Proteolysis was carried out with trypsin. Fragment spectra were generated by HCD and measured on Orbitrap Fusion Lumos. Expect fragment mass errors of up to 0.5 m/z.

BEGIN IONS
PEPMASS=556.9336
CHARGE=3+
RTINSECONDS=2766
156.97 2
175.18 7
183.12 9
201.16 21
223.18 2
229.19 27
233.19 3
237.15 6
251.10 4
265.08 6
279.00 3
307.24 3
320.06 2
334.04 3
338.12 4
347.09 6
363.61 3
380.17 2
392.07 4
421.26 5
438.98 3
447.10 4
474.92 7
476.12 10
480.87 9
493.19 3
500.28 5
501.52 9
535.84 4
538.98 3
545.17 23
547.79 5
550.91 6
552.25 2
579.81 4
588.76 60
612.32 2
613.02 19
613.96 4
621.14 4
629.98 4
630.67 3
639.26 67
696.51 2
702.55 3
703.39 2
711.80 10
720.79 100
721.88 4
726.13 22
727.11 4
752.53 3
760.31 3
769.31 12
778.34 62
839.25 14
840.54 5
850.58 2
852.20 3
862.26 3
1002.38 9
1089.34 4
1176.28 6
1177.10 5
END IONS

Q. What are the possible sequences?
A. LDYTSSYILHEGDR (confident)

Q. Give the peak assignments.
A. 156.97 = y1-H2O, 175.18 = y1, 201.16 = a2, 229.19 = b2, 347.09 = y3, 392.07 = b3, 476.12 = y4, 480.87 = y12 3+, 493.19 = b4, 501.52 = y8 2+, 545.17 = y9 2+, 588.76 = y10 2+, 613.02 = y5, 613.96 = y5 isotope, 639.26 = y11 2+, 711.80 = y12-H2O 2+, 720.79 = y12 2+, 726.13 = y6, 727.11 = y6 isotope, 769.31 = y13-H2O 2+, 778.34 = y13 2+, 839.25 = y7, 1002.38 = y8, 1089.34 = y9

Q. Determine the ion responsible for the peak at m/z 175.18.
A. m/z 175.18: y1, the last residue (R), charge 1+.

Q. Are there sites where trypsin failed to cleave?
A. Missed sites: 0.

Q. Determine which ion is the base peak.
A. The peak at m/z 720.79 comes from y12 2+, that is, the last 12 residues (YTSSYILHEGDR), charge 2+.

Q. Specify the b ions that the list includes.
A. b2, b3 and b4.